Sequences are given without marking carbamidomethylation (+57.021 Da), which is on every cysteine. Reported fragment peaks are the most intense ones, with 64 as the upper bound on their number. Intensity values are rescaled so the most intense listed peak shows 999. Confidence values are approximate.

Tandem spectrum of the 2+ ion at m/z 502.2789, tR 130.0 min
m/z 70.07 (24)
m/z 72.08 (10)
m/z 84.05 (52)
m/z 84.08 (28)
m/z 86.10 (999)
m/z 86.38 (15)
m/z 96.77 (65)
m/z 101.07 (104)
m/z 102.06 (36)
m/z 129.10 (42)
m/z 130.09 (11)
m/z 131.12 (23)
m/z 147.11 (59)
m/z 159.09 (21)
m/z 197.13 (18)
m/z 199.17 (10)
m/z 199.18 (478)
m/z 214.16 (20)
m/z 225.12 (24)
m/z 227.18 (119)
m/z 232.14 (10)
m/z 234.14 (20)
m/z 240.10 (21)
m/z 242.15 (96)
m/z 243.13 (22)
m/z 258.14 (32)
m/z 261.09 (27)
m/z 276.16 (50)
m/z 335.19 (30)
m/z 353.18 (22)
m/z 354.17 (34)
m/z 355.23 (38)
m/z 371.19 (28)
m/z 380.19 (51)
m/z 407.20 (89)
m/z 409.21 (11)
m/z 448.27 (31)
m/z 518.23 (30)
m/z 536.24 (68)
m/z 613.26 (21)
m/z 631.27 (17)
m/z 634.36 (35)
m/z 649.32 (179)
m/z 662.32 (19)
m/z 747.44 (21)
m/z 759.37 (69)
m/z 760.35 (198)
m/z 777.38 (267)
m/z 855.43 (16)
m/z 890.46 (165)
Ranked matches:
1. ILQLEMEK (favoured)
2. LIQLEMEK (outside chance)
The I/L forms fit the peaks equally well.
Measured neutral mass: 1002.543 Da
Annotation for the leading candidate:
m/z 84.05: E-H2O immonium
m/z 84.08: K-NH3 immonium
m/z 86.10: L/I immonium
m/z 101.07: Q immonium
m/z 102.06: E immonium
m/z 129.10: y1-H2O
m/z 130.09: y1-NH3
m/z 147.11: y1
m/z 199.18: a2
m/z 214.16: int LQ-CO
m/z 225.12: int LE-H2O
m/z 227.18: b2
m/z 242.15: int LQ
m/z 243.13: int LE
m/z 258.14: y2-H2O
m/z 261.09: int EM
m/z 276.16: y2
m/z 353.18: int QLE-H2O
m/z 355.23: b3
m/z 371.19: int QLE
m/z 380.19: y6-H2O 2+
m/z 407.20: y3
m/z 518.23: y4-H2O
m/z 536.24: y4
m/z 649.32: y5
m/z 759.37: y6-H2O
m/z 760.35: y6-NH3
m/z 777.38: y6
m/z 890.46: y7

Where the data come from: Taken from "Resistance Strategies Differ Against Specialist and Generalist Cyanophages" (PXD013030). The digesting enzyme was trypsin. Fragmentation by HCD; spectra measured on Q Exactive.